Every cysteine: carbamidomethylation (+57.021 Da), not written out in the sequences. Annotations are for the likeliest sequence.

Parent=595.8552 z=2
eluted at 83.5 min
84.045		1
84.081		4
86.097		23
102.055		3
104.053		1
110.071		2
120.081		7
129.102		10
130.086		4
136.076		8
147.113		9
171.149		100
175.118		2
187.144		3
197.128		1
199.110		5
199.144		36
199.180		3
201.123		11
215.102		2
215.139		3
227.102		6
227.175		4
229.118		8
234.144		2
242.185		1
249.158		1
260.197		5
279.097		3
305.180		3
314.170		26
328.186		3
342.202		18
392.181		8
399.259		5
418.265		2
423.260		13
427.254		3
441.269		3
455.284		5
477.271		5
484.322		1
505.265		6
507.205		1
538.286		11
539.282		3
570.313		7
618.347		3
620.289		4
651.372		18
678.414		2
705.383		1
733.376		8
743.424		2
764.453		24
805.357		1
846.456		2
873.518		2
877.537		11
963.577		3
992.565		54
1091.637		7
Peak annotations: 147.113: y1 | 260.197: y2 | 423.260: y3 | 538.286: y4 | 651.372: y5 | 764.453: y6 | 877.537: y7 | 992.565: y8 | 1091.637: y9 | 199.144: b2 | 314.170: b3 | 427.254: b4 | 129.102: y1-H2O | 130.086: y1-NH3 | 242.185: y2-H2O | 171.149: a2 | 399.259: a4 | 199.180: internal IL-CO | 201.123: internal DI-CO | 215.102: internal VD | 227.175: internal IL | 229.118: internal DI | 279.097: internal DY | 328.186: internal VDI | 342.202: internal DIL | 392.181: internal LDY | 441.269: internal VDIL | 455.284: internal DILL | 505.265: internal LLDY | 84.081: imm K-NH3 | 86.097: imm L/I | 136.076: imm Y
Putative peptide: VVDILLDYIK
Reliability: 99%
Mods: none; Elemental formula: C57H95N11O16; Calculated mass: 1189.6958 Da; Mass error: +0.0 ppm; Intensity explained: 83%; Bonds covered: 9 of 9; Precursor neutral mass: 1189.696 Da; Order taken from the database: none

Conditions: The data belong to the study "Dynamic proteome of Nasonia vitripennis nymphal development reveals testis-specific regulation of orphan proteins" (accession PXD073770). The sample was obtained from Nasonia vitripennis. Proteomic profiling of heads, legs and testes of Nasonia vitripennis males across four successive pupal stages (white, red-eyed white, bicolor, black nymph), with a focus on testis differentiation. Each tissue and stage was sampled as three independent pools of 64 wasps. The protease here was trypsin. The instrument was Q Exactive HF.